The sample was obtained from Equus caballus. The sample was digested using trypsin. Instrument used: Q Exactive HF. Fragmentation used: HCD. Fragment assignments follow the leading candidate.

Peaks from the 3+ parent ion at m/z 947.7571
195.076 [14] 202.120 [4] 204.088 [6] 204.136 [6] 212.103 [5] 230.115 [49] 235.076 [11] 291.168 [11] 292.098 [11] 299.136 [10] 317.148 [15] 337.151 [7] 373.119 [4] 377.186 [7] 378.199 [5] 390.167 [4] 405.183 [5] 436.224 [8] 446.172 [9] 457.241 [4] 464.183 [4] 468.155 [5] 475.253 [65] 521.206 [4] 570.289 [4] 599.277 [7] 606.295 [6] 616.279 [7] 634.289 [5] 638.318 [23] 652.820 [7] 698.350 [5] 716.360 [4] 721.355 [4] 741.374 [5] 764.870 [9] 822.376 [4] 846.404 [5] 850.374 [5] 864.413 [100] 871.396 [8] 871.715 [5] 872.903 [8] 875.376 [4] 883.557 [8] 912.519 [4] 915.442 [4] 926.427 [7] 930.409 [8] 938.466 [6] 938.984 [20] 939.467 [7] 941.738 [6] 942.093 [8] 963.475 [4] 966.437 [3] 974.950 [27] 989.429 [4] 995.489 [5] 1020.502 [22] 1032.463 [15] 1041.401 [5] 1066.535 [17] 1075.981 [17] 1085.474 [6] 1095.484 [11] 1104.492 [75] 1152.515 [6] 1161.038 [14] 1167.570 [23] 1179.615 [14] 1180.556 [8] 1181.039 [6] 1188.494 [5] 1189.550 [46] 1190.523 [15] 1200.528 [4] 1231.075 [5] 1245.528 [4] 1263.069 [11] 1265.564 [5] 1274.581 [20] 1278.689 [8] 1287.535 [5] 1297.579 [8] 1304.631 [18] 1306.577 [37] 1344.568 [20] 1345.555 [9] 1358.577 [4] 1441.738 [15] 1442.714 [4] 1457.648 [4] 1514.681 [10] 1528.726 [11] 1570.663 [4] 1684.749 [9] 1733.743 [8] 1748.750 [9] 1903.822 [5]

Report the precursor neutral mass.
(m/z − 1.00728) × 3 = 2840.249 Da.

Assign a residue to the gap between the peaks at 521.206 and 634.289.
The peaks are 113.083 apart, matching leucine or isoleucine (L/I) with residue mass 113.084.

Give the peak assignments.
204.136 → y2 +GK
291.168 → y3 +S
378.199 → y4 +S
475.253 → y5 +P
638.318 → y6 +Y
864.413 → y8 +PE
963.475 → y9 +V
1020.502 → y10 +G
1167.570 → y11 +F
1304.631 → y12 +H
652.820 → y12++
721.355 → y13++ +H
1528.726 → y14 +S
764.870 → y14++
822.376 → y15++ +D
872.903 → y16++ +T
974.950 → y18++ +GF
1032.463 → y19++ +D
1075.981 → y20++ +S
1104.492 → y21++ +G
1161.038 → y22++ +L
1189.550 → y23++ +G
1263.069 → y24++ +M(ox)
1306.577 → y25++ +S
230.115 → b2 +TQ
317.148 → b3 +S
464.183 → b4 +M(ox)
521.206 → b5 +G
634.289 → b6 +L
989.429 → b19++
457.241 → y5-H2O
846.404 → y8-H2O
966.437 → y18-NH3++
1095.484 → y21-H2O++
1152.515 → y22-NH3++
1181.039 → y23-NH3++
1274.581 → y25-CH4SO++
1297.579 → y25-H2O++
212.103 → b2-H2O
299.136 → b3-H2O
446.172 → b4-H2O
570.289 → b6-CH4SO
616.279 → b6-H2O
202.120 → a2
606.295 → a6
926.427 → p-CH4SO+++
235.076 → int(SM(ox))
292.098 → int(SM(ox)G)
390.167 → int(PEY)
405.183 → int(SM(ox)GL)

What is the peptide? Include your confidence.
TQSM(ox)GLGSDGFTDSHHFGVPEYPSSGK (confidence 0.99)

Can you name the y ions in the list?
y2, y3, y4, y5, y6, y8, y9, y10, y11, y12, y13, y14, y15, y16, y18, y19, y20, y21, y22, y23, y24 and y25.

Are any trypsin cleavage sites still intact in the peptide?
No.